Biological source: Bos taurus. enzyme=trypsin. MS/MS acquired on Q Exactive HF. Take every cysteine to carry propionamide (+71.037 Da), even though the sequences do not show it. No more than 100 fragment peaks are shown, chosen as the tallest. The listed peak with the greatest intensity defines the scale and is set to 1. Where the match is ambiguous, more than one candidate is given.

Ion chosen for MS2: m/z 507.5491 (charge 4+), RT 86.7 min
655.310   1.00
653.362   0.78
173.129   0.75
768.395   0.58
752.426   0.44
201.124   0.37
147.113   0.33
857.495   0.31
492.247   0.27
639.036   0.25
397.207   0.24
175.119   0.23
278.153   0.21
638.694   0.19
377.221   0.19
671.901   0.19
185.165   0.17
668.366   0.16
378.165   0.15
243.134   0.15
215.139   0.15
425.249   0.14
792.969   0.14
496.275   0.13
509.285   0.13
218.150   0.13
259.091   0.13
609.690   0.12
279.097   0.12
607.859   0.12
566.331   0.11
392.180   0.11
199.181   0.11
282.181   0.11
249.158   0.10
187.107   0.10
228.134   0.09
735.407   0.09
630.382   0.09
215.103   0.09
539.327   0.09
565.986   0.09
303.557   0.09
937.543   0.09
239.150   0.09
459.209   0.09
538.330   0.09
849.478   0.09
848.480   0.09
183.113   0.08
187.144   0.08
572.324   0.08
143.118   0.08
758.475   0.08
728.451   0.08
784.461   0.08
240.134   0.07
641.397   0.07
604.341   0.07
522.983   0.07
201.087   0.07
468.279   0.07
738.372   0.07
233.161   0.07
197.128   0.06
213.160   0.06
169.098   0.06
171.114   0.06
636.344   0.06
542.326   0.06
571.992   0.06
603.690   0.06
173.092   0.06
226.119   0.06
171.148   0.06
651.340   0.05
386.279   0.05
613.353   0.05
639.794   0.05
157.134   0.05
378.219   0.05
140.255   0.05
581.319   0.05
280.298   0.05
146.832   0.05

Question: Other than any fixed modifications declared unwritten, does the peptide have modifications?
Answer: No, none.

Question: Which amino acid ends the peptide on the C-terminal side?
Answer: K, that is, lysine.

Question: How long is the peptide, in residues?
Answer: The peptide is 18 residues long.

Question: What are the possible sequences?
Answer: LSLEEIKLNTQKEVALAK
Assignment confidence: very high

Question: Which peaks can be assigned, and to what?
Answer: 147.113 (y1), 218.150 (y2), 630.382 (y6), 758.475 (y7), 607.859 (y11(2+)), 671.901 (y12(2+)), 728.451 (y13(2+)), 792.969 (y14(2+)), 857.495 (y15(2+)), 571.992 (y15(3+)), 609.690 (y16(3+)), 638.694 (y17(3+)), 201.124 (b2), 613.353 (y6-NH3), 784.461 (y14-NH3(2+)), 848.480 (y15-H2O(2+)), 183.113 (b2-H2O), 173.129 (a2), 459.209 (internal-SLEE), 572.324 (y15(3+) isotope)